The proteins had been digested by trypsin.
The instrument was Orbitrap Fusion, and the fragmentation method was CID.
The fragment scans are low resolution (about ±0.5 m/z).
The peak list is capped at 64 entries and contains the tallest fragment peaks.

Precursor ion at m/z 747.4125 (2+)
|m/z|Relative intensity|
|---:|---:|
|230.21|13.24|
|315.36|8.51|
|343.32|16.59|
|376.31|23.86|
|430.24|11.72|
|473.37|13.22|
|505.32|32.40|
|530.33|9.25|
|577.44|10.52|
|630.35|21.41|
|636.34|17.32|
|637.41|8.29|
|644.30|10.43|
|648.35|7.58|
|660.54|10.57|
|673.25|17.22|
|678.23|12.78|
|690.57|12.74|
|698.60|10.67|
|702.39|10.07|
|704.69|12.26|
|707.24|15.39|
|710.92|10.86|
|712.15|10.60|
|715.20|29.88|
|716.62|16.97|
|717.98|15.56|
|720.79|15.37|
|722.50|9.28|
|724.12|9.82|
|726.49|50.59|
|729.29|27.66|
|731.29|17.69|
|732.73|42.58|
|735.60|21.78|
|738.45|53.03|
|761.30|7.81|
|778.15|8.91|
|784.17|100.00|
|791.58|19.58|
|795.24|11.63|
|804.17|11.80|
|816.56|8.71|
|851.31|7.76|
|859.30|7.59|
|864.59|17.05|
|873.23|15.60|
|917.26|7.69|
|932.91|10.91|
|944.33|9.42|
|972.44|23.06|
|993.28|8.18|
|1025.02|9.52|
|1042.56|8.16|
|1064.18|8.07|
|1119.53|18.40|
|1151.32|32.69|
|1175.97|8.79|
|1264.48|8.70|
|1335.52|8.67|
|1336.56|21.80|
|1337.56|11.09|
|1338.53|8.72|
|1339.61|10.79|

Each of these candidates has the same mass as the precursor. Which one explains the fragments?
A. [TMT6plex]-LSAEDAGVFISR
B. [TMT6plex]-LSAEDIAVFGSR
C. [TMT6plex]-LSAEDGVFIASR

A fits best.

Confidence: 99%
Explained peaks: {"678.23": "y6", "864.59": "y8", "993.28": "y9", "1151.32": "y11", "343.32": "b1", "430.24": "b2", "630.35": "b4", "816.56": "b6", "873.23": "b7", "972.44": "b8", "1119.53": "b9", "505.32": "y4-NH3", "731.29": "y7-H2O", "315.36": "a1", "473.37": "a3", "738.45": "precursor-H2O(2+)"}